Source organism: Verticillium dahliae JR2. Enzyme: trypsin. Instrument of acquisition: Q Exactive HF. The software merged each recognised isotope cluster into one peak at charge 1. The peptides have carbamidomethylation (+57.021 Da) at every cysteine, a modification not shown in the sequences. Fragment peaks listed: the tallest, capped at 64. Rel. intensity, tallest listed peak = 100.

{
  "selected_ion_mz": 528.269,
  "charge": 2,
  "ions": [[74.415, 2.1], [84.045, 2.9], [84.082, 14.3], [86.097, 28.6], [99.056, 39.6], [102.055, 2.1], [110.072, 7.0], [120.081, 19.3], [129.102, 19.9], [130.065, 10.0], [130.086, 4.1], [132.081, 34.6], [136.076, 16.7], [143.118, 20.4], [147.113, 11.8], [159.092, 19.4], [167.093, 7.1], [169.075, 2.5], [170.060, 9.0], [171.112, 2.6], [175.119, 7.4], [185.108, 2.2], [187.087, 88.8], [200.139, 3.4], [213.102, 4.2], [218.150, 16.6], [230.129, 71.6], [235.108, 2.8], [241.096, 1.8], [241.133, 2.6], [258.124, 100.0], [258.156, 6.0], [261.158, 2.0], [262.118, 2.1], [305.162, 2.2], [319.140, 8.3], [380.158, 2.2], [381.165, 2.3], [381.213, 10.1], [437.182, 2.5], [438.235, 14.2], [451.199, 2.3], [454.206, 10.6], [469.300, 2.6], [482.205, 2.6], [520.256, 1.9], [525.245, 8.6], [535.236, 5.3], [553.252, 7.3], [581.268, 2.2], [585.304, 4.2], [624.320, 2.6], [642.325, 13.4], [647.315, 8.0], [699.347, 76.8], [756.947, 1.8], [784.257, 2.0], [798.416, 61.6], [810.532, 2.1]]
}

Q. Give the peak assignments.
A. 258.124 -> b2, 699.347 -> y7, 230.129 -> a2, 798.416 -> y8, 129.102 -> y1-H2O, 159.092 -> W immonium, 120.081 -> F immonium, 136.076 -> Y immonium, 218.150 -> y2, 84.082 -> K-NH3 immonium, 438.235 -> y4, 642.325 -> y6, 147.113 -> y1, 381.213 -> y3, 319.140 -> int GGFG, 585.304 -> y5, 130.086 -> y1-NH3, 200.139 -> y2-H2O, 235.108 -> int YA, 262.118 -> int GGF

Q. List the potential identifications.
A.
* AWVGGFGYAK: 99%